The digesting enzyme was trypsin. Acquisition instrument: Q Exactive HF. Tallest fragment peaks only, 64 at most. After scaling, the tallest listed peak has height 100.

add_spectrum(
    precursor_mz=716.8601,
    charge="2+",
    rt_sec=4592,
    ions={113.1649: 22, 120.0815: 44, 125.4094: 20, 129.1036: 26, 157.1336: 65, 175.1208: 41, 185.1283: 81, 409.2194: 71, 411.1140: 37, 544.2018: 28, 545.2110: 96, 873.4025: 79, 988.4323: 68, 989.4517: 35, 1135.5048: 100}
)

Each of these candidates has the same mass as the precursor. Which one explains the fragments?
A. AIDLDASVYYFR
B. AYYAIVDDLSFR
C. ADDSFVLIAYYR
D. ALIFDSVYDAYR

D
A count of matched b and y ions gives 2 for A, 2 for B, 1 for C and 6 for D.

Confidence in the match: very strong
Peak labels: 120.08: imm(F) | 157.13: a(2) | 175.12: y(1) | 185.13: b(2) | 409.22: y(3) | 873.40: y(7) | 988.43: y(8) | 1135.50: y(9)